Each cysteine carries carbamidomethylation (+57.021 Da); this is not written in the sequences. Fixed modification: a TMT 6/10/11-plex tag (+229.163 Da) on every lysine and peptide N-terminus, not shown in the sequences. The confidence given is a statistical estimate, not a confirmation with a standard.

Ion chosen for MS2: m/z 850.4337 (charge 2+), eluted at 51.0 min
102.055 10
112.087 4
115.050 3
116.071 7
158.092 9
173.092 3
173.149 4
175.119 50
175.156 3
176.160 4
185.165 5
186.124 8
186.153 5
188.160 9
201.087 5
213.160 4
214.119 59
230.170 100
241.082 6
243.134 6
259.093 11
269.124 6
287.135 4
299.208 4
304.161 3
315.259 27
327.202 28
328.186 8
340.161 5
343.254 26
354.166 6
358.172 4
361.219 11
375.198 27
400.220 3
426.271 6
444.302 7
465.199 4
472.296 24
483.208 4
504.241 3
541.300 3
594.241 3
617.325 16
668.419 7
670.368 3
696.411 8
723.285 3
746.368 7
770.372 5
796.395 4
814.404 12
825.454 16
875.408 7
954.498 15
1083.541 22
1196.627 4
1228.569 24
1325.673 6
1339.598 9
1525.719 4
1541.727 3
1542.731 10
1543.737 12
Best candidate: IEE(-18.01)LEEEIEAER
How sure: 45%
Not ruled out: IEE(-18.01)LEEELEAER (confidence 45%)
The I/L forms fit the peaks equally well.
Precursor neutral mass: 1698.853 Da
Fragment matches (best match):
mz,ion
230.170,tag ion
175.119,y1
315.259,a1
375.198,y3
343.254,b1
472.296,b2
1228.569,y10
1083.541,b7
825.454,b5
617.325,y5
954.498,b6
259.093,EE internal
102.055,imm(E)
1339.598,y11-H2O
158.092,y1-NH3
696.411,b4
444.302,a2
746.368,y6
875.408,y7
668.419,a4
243.134,LE internal
241.082,EE(-18.01) internal
1325.673,b9
354.166,EE(-18.01)L internal
201.087,EA internal
483.208,EE(-18.01)LE internal
112.087,imm(R-NH3)
1196.627,b8
287.135,y2-NH3
358.172,y3-NH3
173.092,EA-CO internal
304.161,y2
504.241,y4

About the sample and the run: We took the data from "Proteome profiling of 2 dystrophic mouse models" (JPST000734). The sample is from Mus musculus. Experimental condition: strain: C57BL/6 background; material: tibialis anterior muscle; health: mixed: healthy and Duchenne muscular dystrophy models; time: 16 weeks of age; multiplexed genotypes: wild type, mdx, mdx52 (3 mice each); fraction: IEF fraction 12. The sample was digested using trypsin. The spectra come from Q Exactive, and fragmentation was by HCD.